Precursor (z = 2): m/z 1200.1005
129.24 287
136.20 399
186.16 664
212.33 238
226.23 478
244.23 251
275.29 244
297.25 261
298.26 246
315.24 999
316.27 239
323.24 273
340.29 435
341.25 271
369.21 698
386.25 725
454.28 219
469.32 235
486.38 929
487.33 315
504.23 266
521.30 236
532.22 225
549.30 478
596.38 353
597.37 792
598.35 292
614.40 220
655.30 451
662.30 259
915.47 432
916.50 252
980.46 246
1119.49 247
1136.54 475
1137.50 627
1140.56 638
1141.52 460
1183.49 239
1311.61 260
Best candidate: ANEAYLQGQLGNPKGEDQPNKK
ID confidence: almost certain
Other candidates: none in contention
Modified residues: none
Theoretical neutral mass: 2398.1877 Da
Matched intensity: 67%
Bonds covered: 11 of 21
From protein: Fructose-bisphosphate aldolase class 2 (fbaA, P0AB72)
Residues: 306-327
Marked peaks:
129.24 287 y1-H2O
136.20 399 imm(Y)
186.16 664 b2
212.33 238 ?
226.23 478 ?
244.23 251 ?
275.29 244 y2
297.25 261 b3-H2O
298.26 246 ?
315.24 999 b3
316.27 239 ?
323.24 273 ?
340.29 435 ?
341.25 271 ?
369.21 698 b4-NH3
386.25 725 b4
454.28 219 ?
469.32 235 y4-NH3
486.38 929 y4
487.33 315 y4 isotope
504.23 266 ?
521.30 236 a5
532.22 225 b5-NH3
549.30 478 b5
596.38 353 y5-H2O
597.37 792 y5-NH3
598.35 292 y5-NH3 isotope
614.40 220 y5
655.30 451 ?
662.30 259 b6
915.47 432 y8
916.50 252 y8 isotope
980.46 246 ?
1119.49 247 ?
1136.54 475 ?
1137.50 627 ?
1140.56 638 y10
1141.52 460 y10 isotope
1183.49 239 ?
1311.61 260 y12

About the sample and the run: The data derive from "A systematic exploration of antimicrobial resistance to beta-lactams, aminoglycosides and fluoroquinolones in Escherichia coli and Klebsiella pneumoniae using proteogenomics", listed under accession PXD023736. The origin of the sample is Escherichia coli. Experimental condition: material: cell pellet; medium: Mueller-Hinton II broth; time: overnight culture. The protease here was trypsin. These are HCD spectra acquired on Orbitrap Fusion Lumos. Fragments were measured at unit resolution, so match them within 0.5 m/z.